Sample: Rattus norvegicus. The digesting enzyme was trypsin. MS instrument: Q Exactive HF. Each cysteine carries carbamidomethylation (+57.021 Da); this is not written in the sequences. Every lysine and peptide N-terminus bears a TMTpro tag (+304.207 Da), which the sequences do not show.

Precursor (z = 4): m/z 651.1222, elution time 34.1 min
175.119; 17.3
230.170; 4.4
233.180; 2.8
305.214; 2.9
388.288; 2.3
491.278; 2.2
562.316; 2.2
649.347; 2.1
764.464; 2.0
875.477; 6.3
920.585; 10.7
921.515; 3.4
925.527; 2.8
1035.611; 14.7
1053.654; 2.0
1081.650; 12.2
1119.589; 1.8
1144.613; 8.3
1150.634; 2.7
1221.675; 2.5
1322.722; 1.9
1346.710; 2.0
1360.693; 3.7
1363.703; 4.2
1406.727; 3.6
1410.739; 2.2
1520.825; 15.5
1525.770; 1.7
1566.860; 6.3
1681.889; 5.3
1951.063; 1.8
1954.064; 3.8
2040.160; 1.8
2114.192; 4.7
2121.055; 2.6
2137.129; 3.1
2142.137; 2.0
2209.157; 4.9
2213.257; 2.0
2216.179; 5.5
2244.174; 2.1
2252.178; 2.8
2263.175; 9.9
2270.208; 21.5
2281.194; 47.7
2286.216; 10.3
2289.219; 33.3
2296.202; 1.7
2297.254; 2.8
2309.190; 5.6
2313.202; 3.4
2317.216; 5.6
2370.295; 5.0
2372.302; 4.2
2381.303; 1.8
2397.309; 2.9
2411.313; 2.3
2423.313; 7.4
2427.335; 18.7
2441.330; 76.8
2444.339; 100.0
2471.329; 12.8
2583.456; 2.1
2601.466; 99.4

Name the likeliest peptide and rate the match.
#1 GEASKPTTADN[+0.9840]KVVDR (prob. 0.99)

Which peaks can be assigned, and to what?
175.12 is y1, 920.59 is y5, 1035.61 is y6, 1150.63 is y7, 1221.68 is y8, 1322.72 is y9, 1520.83 is y11, 2040.16 is y13, 491.28 is b2, 562.32 is b3, 649.35 is b4, 1081.65 is b5, 1566.86 is b10, 1681.89 is b11, 2114.19 is b12, 2213.26 is b13, 2427.34 is b15, 1053.65 is a5, 2601.47 is p, 305.21 is cleaved tag

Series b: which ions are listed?
b2, b3, b4, b5, b10, b11, b12, b13 and b15.

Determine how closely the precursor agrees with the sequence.
That is an error of +0.2 ppm, since the calculated m/z is 651.1221.

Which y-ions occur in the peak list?
y1, y5, y6, y7, y8, y9, y11 and y13.